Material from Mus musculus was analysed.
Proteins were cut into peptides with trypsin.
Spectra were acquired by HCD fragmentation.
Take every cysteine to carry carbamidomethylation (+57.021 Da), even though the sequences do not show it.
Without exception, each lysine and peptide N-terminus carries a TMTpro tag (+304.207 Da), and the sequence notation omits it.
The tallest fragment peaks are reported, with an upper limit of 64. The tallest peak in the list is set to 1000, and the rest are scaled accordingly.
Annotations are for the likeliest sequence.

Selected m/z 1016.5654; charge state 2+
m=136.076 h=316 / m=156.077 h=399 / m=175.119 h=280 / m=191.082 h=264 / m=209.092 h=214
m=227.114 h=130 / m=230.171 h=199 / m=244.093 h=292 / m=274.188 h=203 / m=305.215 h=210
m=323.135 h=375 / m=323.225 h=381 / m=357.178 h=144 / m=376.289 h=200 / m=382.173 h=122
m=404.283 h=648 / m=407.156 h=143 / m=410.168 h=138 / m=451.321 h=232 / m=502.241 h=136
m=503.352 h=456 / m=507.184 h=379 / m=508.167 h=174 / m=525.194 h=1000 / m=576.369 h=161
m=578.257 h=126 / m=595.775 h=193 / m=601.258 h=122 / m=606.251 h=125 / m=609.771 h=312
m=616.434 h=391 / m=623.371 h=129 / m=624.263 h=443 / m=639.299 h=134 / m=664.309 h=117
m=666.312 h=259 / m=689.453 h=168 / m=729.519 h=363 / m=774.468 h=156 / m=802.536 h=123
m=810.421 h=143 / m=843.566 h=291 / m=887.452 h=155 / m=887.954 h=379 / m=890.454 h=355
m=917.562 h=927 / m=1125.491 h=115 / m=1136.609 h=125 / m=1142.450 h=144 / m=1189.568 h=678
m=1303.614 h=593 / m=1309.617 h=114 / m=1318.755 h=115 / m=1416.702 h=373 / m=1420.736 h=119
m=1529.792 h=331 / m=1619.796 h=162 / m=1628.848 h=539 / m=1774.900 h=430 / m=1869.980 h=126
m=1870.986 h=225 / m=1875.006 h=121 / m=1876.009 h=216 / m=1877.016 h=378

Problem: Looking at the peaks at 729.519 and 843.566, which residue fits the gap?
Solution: The gap is 114.047, which matches asparagine (N), residue mass 114.043.

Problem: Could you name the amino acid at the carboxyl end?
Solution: Arginine [R].

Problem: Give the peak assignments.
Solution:
* 175.119 = y(1)
* 274.188 = y(2)
* 890.454 = y(8)
* 1189.568 = y(11)
* 1303.614 = y(12)
* 1416.702 = y(13)
* 1529.792 = y(14)
* 1628.848 = y(15)
* 404.283 = b(1)
* 503.352 = b(2)
* 616.434 = b(3)
* 729.519 = b(4)
* 843.566 = b(5)
* 376.289 = a(1)
* 305.215 = cleaved tag

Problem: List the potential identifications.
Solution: VVLINPSDEAVSTEVR (firm)